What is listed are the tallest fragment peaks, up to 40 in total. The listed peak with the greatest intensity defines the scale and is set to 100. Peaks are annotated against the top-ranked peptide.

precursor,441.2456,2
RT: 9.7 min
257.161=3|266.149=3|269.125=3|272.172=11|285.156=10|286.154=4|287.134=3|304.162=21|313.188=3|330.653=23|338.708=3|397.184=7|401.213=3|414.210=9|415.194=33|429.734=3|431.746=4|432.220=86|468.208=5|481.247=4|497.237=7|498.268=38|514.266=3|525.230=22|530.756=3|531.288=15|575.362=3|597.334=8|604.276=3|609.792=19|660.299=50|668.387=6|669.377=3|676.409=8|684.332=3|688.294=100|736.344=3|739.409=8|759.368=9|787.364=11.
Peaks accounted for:
- y2 +ER, 304.162
- y3 +P, 401.213
- y4 +P, 498.268
- y5 +V, 597.334
- y7 +AA, 739.409
- b4, 285.156
- y2-18, 286.154
- y2-17, 287.134
- a4, 257.161
Best hit: AAAAVPPER
Confidence: near certain, 99%
Modifications: none; Theoretical neutral mass: 880.4767 Da; Error: -0.0 ppm; Share of listed intensity explained: 18%; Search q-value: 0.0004; Termini: one end was not made by the enzyme; Residues the ladder does not order: E8-R9

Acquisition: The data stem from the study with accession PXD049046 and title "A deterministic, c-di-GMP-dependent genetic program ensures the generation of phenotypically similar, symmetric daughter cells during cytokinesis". The specimen is from Myxococcus xanthus. Sample details: material: cells; treatment: biotin 100 µM and cephalexin 35 µg/ml; time: 4 h; medium: 1% CTT liquid medium; extract: streptavidin enrichment of biotinylated proteins, on-bead tryptic digest. Peptides were generated by digestion with trypsin. Tandem mass spectra were obtained on Orbitrap Exploris 480 by means of HCD fragmentation.